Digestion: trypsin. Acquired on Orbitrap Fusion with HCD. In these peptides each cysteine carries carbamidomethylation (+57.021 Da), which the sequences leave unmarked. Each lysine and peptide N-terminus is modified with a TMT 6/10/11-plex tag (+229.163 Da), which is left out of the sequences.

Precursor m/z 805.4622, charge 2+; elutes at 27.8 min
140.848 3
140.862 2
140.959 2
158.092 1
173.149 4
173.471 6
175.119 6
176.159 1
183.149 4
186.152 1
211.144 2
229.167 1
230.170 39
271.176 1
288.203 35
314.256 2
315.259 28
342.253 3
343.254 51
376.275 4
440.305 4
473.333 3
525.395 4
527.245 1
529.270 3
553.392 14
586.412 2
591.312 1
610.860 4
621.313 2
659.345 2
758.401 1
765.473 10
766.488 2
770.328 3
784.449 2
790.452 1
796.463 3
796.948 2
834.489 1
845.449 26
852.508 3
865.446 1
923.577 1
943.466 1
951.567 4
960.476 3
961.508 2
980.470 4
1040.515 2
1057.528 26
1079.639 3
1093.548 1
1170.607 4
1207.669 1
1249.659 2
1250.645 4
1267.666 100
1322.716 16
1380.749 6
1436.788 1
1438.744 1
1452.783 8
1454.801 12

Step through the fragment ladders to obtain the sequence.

The precursor's neutral mass is 1608.910 Da, given m/z 805.4622 and charge 2+.

y series read C-terminus first; origin at water plus a proton (19.018):
y1 175.119: +156.101 = R
y2 288.203: +113.084 = L/I
y(n) 659.345: +371.142 = residues left unassigned
y(n) 845.449: +186.104 = a gap (could be S + V, in either order)
y(n) 960.476: +115.027 = D
y(n) 1057.528: +97.052 = P
y(n) 1170.607: +113.079 = L/I
y(n) 1267.666: +97.059 = P
The whole peptide (MH+) lies 342.25 above the last y ion, matching L/I with the terminal +229.16

For the b series, read from the N-terminus and start from a proton (1.007):
b1 343.254: +342.247 = L/I with the terminal +229.16
b2 440.305: +97.051 = P
b3 553.392: +113.087 = L/I
b5 765.473: +212.081 = a gap (could be D + P, in either order)
b6 852.508: +87.035 = S
b7 951.567: +99.059 = V
b8 1079.639: +128.072 = Q
b10 1322.716: +243.077 = a gap (could be D + Q, or E + N, in either order)
Subtracting water and the last b ion from MH+: 269.19 = a gap (could be L/I + R, in either order)

Putting the steps together: LPLPDSVQ<gap 243.077>LR. This is not a full sequence. Leu and Ile weigh the same, so both are written L.

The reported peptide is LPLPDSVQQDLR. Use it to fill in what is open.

The gap of 243.077 is QD, calculated 243.086.
Whole peptide: calculated 1608.904 Da, measured 1608.910.

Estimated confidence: confident
Marked peaks: 158.092 = y1-NH3, 175.119 = y1, 183.149 = internal PL-CO, 211.144 = internal PL, 230.170 = tag ion, 271.176 = y2-NH3, 288.203 = y2, 315.259 = a1, 343.254 = b1, 440.305 = b2, 525.395 = a3, 527.245 = internal PDSVQ, 529.270 = y9++, 553.392 = b3, 659.345 = y5, 765.473 = b5, 796.463 = p-H2O++, 796.948 = p-NH3++, 834.489 = b6-H2O, 845.449 = y7, 852.508 = b6, 923.577 = a7, 951.567 = b7, 960.476 = y8, 1040.515 = y9-NH3, 1057.528 = y9, 1079.639 = b8, 1170.607 = y10, 1249.659 = y11-H2O, 1250.645 = y11-NH3, 1267.666 = y11, 1322.716 = b10